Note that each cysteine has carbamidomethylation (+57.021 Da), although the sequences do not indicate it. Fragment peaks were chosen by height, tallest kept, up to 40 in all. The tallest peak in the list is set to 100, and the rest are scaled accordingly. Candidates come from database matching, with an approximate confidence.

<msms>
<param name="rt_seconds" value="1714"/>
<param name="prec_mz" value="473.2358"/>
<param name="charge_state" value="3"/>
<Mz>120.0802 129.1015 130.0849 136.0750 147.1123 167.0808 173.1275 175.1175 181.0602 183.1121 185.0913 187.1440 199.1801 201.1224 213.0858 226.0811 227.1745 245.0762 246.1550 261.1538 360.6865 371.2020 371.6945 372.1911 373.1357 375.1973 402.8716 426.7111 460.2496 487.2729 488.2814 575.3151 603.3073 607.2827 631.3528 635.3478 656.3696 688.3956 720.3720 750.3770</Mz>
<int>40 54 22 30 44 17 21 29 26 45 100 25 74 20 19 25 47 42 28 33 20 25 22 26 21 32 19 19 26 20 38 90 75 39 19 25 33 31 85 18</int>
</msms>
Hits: {"DPPTEKDFIEAR": 0.99}
Modifications: none | Calculated monoisotopic mass: 1416.6885 Da | Mass error: -2.1 ppm | Share of listed intensity explained: 28% | Backbone bonds with an ion: 7 of 11 | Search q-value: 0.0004 | Neutral mass: 1416.686 Da
Marked peaks: y(1) at 175.1175, y(2) at 246.1550, y(3) at 375.1973, y(4) at 488.2814, y(5) at 635.3478, y(6) at 750.3770, y(10) 2+ at 603.3073, b(2) at 213.0858, a(2) at 185.0913, imm F at 120.0802

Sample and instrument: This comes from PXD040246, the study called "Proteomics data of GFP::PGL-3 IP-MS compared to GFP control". The biological source of the sample is Caenorhabditis elegans. Conditions of this sample: material: embryos; treatment: heat stress (26 °C); extract: GFP-Trap immunoprecipitation. The protein sample was treated with trypsin for digestion. Acquired on Orbitrap Exploris 480 with HCD.